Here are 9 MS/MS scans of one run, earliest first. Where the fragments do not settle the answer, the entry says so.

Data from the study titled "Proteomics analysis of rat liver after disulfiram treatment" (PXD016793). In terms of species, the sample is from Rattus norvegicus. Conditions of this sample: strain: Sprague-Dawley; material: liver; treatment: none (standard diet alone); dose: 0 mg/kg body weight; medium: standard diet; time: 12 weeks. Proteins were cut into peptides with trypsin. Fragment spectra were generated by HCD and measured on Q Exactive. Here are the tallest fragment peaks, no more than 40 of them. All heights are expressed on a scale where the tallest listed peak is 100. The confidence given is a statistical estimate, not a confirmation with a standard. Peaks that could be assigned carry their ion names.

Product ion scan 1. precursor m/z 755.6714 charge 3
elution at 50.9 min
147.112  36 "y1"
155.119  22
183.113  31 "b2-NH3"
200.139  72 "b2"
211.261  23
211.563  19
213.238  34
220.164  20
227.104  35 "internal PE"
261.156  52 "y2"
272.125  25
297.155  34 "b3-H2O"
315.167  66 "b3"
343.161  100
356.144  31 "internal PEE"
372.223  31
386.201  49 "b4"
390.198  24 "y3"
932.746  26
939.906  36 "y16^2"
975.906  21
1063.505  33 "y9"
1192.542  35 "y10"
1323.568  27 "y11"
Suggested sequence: AKDAPEEEAMESSVREDENK with an M+1 precursor (90%)

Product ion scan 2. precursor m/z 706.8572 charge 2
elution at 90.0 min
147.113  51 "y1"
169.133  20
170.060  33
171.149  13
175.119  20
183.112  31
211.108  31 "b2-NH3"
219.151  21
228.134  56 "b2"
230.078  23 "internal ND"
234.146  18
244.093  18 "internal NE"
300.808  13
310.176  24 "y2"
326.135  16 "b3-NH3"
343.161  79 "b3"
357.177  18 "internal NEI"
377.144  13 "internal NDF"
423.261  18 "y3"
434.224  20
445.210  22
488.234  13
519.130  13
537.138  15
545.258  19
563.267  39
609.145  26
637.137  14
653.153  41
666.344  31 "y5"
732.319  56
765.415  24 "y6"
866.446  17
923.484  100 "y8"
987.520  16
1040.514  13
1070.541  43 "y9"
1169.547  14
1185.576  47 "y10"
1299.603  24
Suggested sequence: INDFGTVNEIYK (99%)

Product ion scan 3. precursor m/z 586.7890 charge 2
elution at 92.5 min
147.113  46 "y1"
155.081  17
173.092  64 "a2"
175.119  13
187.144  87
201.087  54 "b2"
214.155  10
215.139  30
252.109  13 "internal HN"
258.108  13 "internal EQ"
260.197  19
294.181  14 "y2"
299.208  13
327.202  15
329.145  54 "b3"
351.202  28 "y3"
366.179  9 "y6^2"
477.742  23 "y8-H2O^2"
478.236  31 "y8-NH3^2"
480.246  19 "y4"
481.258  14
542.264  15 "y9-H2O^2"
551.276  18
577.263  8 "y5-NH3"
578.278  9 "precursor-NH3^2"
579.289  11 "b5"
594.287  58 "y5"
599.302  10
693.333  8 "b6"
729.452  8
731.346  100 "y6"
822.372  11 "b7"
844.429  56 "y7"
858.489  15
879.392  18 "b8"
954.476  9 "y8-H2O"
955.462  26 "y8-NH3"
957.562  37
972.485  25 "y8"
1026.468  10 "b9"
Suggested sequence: AEQLHNEGFK (99%)

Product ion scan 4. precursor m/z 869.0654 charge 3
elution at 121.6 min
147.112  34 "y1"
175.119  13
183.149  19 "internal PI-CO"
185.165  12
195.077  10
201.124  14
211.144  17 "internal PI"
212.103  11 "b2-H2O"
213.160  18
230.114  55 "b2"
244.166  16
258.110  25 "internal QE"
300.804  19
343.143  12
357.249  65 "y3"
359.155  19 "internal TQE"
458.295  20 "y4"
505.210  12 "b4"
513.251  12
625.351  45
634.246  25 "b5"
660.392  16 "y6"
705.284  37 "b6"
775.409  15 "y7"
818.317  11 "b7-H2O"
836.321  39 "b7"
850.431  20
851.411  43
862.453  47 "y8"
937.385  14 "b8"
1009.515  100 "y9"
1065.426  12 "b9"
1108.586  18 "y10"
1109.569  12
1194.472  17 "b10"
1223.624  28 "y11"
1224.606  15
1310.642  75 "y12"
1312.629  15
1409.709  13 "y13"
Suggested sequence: TQM[+15.9949]QEAMTQEVSDVFSDTTTPIK with an M+2 precursor (99%)

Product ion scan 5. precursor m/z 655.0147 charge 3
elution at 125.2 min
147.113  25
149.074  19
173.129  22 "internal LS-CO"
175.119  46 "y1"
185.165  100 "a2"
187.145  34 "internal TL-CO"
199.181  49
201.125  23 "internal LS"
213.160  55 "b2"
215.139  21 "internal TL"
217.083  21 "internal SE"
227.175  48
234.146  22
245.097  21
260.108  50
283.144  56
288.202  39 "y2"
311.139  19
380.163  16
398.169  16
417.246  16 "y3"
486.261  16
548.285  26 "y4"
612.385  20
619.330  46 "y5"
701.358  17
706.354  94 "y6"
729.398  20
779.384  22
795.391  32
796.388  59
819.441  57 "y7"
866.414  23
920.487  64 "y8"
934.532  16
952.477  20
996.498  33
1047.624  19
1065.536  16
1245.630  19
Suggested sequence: VLSELGVN[+0.9840]TQTLSAMEIR with an M+1 precursor (70%) or VLSELGVNTQTLSAMEIR with an M+2 precursor (10%) or VLSELGVNTQ[+0.9840]TLSAMEIR with an M+1 precursor (10%)

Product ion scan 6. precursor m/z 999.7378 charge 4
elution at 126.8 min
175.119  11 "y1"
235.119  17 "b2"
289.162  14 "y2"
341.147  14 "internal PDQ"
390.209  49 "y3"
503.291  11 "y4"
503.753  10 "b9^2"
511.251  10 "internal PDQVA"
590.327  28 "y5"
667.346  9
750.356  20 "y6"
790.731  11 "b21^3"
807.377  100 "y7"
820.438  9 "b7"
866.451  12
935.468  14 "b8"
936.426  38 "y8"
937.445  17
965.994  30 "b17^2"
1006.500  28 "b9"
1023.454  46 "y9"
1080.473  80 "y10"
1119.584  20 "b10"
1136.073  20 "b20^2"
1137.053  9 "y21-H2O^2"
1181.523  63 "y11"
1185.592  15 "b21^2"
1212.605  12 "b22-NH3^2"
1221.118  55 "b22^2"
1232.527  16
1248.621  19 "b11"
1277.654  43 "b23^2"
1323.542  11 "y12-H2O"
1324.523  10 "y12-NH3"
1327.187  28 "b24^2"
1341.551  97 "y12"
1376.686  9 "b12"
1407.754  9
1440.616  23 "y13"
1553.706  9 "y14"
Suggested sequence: HPPELFVDALEQQAQARPDQVALVC[+57.0215]TGSEGC[+57.0215]SITNR with an M+2 precursor (99%)

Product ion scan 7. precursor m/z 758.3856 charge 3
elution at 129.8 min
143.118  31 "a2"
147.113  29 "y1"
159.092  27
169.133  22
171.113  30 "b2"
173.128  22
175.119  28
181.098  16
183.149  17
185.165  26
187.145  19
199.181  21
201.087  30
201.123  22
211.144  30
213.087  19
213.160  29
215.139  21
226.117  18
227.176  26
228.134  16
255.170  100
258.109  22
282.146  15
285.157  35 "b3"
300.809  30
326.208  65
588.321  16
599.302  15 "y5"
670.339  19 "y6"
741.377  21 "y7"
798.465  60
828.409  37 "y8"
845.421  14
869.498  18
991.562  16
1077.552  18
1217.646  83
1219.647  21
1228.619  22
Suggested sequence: VANLPLISSTC[+57.0215]GMVSAAYTSTK with an M+2 precursor (90%)

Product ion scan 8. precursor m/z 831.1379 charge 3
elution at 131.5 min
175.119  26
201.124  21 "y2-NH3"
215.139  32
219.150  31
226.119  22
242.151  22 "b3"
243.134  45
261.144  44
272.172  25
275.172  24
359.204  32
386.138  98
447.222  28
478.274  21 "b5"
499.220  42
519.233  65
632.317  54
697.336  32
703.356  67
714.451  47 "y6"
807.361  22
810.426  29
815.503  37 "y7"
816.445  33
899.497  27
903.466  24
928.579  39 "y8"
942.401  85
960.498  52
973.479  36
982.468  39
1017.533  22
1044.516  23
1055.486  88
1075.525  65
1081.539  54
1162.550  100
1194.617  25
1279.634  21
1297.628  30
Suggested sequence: GIAVHPELFSIDNGLLTPTLK[+57.0215]AK (20%) or GIAVHPELFSIDNGLLTPTLKAK[+57.0215] (15%)

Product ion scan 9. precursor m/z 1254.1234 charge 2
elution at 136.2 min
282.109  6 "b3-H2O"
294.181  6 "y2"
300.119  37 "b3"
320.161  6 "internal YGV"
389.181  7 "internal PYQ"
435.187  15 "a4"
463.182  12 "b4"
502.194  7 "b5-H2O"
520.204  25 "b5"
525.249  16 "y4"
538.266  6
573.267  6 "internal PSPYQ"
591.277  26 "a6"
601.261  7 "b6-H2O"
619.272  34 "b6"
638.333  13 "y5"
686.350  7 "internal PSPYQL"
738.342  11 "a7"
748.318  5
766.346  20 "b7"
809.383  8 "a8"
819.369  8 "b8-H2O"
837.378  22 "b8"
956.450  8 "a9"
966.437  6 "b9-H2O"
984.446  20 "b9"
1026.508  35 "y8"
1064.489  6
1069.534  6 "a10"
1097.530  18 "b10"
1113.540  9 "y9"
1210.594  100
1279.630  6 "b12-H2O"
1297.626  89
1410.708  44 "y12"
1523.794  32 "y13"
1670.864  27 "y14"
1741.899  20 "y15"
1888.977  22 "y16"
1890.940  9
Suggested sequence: PSDYGVFAFLLSPSPYQLC[+57.0215]AFK (99%)